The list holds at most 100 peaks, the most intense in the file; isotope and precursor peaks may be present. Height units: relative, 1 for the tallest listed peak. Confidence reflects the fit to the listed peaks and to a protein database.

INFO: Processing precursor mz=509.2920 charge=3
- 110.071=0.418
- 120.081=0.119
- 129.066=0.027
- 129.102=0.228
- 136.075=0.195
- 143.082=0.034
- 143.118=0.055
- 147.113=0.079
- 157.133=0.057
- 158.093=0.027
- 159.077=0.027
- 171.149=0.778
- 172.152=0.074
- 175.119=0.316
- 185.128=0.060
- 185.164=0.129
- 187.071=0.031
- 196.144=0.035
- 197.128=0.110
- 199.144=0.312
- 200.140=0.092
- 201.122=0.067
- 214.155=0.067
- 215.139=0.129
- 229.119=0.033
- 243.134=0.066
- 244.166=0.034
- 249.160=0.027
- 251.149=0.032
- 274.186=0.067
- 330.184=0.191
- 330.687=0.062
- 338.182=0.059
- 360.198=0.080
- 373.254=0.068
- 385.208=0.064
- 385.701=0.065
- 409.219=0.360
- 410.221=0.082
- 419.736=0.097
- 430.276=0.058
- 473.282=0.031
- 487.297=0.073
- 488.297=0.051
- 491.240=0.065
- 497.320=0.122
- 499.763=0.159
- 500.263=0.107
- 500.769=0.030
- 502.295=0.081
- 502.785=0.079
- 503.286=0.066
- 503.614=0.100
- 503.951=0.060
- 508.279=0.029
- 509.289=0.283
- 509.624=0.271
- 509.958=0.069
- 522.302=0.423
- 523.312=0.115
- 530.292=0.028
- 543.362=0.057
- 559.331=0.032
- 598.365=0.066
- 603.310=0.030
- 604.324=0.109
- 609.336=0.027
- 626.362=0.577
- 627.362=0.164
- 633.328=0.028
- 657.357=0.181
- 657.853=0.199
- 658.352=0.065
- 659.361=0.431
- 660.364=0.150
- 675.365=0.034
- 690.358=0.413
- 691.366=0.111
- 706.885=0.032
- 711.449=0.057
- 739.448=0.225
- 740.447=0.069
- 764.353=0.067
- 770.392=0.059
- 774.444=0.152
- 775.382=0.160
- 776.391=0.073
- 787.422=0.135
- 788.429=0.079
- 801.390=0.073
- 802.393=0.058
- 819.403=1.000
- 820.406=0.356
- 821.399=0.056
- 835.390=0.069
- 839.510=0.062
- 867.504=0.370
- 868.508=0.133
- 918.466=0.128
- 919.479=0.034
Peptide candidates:
1. RIVGAELQHIAYR: 99%
Mods: none | Theoretical neutral mass: 1524.8525 Da | Bonds covered: 8 of 12 | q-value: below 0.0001 | Measured neutral mass: 1524.854 Da | Stretches of unproven order: R1-A5
Peak assignments:
Imm-H 110.071
Imm-Y 136.075
y1-NH3 158.093
y1 175.119
b5^2+ 249.160
y5^2+ 330.184
y5^2+ 13C 330.687
y2 338.182
y6-NH3^2+ 385.701
y3 409.219
y3 13C 410.221
b5 497.320
b9^2+ 502.785
b9^2+ 13C 503.286
parent-NH3^3+ 503.614
parent-NH3^3+ 13C 503.951
parent^3+ 509.289
parent^3+ 13C 509.624
parent^3+ 13C2 509.958
y4 522.302
b10^2+ 559.331
a6 598.365
b6-NH3 609.336
b6 626.362
b6 13C 627.362
y5 659.361
y5 13C 660.364
a7 711.449
b7 739.448
b7 13C 740.447
y6-NH3 770.392
y6 787.422
y6 13C 788.429
a8 839.510
b8 867.504
b8 13C 868.508
Probable co-eluting peptide: VVEGMEVVR/2 at m/z 509.27, with b2 199.144, y2 274.186, y3 373.254, b4 385.208, y4 502.295, y6 690.358, y7 819.403, y8 918.466

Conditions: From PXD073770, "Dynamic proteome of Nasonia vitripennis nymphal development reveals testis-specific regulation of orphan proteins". Taxon: Nasonia vitripennis. Cleavage enzyme: trypsin. The peptides were measured on Q Exactive HF.